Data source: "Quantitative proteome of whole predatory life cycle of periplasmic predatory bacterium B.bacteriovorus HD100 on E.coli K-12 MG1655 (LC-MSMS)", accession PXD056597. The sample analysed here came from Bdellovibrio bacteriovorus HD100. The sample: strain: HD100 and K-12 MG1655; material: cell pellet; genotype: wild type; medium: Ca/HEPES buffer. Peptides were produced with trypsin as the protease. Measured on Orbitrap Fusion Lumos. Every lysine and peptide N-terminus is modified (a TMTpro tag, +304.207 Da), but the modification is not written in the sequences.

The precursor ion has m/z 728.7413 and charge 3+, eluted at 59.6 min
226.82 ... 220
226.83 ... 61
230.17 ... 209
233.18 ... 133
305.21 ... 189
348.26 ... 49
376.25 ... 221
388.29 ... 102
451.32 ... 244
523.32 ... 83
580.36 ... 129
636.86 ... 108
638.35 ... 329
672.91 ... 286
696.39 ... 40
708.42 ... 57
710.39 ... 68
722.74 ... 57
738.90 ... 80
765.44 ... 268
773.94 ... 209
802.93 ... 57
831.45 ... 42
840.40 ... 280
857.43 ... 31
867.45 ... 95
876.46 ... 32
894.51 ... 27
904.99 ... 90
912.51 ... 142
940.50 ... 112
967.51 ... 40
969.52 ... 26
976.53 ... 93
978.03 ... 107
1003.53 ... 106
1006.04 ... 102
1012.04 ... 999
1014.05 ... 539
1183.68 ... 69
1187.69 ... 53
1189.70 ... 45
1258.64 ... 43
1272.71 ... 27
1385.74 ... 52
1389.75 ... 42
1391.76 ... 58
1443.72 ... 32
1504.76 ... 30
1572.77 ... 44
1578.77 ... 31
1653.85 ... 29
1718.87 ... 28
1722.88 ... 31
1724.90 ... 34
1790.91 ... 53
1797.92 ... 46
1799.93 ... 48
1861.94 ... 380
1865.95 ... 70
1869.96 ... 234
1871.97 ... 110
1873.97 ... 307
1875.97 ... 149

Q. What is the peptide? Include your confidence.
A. AFDSDKFGQEK
Reliability: 0.99
Close rivals: -

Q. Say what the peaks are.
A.
mz,ion
305.21,tag ion
348.26,a1
376.25,b1
451.32,y1
523.32,b2
580.36,y2
636.86,b6²⁺
638.35,b3
672.91,y6²⁺
708.42,y3
710.39,b7²⁺
722.74,p-H2O³⁺
738.90,b8²⁺
765.44,y4
773.94,y8²⁺
802.93,b9²⁺
831.45,y9²⁺
840.40,b5
867.45,b10²⁺
894.51,y5-H2O
904.99,y10²⁺
912.51,y5
1272.71,b6

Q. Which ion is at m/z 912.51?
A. m/z 912.51 represents y5, namely the last 5 residues (FGQEK), charge 1+.

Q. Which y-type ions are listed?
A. y1, y2, y3, y4, y5, y6, y8, y9 and y10.